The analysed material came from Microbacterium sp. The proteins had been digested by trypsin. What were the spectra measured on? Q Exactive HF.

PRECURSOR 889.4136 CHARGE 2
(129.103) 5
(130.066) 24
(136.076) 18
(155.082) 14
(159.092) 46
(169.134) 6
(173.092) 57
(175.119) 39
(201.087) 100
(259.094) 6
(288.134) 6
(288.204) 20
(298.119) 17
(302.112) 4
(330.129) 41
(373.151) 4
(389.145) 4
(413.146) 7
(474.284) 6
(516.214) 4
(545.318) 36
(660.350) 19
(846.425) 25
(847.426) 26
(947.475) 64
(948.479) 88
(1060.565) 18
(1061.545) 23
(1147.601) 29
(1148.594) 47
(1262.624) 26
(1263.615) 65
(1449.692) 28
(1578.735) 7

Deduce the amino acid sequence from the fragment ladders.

Precursor m/z = 889.4136, charge = 2+, neutral mass = 1776.813 Da.

y series (read from the C-terminus; start 19.018, water plus a proton):
y1 175.119: +156.101 = R
y2 288.204: +113.085 = L/I
y3 474.284: +186.080 = W
y4 545.318: +71.034 = A
y5 660.350: +115.032 = D
y6 846.425: +186.075 = W
y7 947.475: +101.050 = T
y8 1060.565: +113.090 = L/I
y9 1147.601: +87.036 = S
y10 1262.624: +115.023 = D
Step from the last y ion to MH+: 515.20 = residues left unassigned

Starting from a proton (1.007), the b series reads from the N-terminus:
b2 201.087: +200.080 = a gap consistent with A + E
b3 330.129: +129.042 = E
b4 516.214: +186.085 = W

From these steps alone: [200.080 Da]EWDSLTWDAWLR. Any L could be I.

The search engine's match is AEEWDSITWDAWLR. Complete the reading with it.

- AE: calculated 200.080, observed 200.080
Calculated mass 1776.811 Da; observed 1776.813 Da.

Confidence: 99%
Annotated peaks: b2 201.087 | y7 947.475 | a2 173.092 | Imm-W 159.092 | b3 330.129 | y1 175.119 | y4 545.318 | y9 1147.601 | y6 isotope 847.426 | y10 1262.624 | y6 846.425 | y2 288.204 | y5 660.350 | y8 1060.565 | y3 474.284 | internal TW 288.134 | internal EE 259.094 | b4 516.214 | internal WDS 389.145 | internal WDA 373.151